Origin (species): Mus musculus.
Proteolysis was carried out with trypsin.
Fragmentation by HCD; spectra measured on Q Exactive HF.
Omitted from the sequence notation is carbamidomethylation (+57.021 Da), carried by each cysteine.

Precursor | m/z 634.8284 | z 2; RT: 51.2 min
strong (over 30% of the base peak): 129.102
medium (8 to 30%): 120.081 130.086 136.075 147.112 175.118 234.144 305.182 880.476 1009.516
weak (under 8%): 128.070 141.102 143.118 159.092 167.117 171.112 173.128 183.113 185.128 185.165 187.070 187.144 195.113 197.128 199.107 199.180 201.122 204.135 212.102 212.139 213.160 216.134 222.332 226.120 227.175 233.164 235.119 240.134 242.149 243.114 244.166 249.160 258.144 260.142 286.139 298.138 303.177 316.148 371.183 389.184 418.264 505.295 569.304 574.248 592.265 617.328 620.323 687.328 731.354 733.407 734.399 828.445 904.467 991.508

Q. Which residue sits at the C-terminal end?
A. Lysine, i.e. K.

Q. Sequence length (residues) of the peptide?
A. Length: 11 residues.

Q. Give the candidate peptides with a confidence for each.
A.
1) MKEFLDSLASK (0.99)

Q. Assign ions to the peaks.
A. [(147.112, "y1"), (234.144, "y2"), (305.182, "y3"), (418.264, "y4"), (505.295, "y5"), (620.323, "y6"), (733.407, "y7"), (880.476, "y8"), (1009.516, "y9"), (569.304, "y10^2+"), (260.142, "b2"), (389.184, "b3"), (129.102, "y1-H2O"), (130.086, "y1-NH3"), (216.134, "y2-H2O"), (991.508, "y9-H2O"), (243.114, "b2-NH3"), (298.138, "LDS-H2O internal"), (316.148, "LDS internal"), (120.081, "imm F")]

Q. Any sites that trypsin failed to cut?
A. 1 (after K2).

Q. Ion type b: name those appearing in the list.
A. b2 and b3.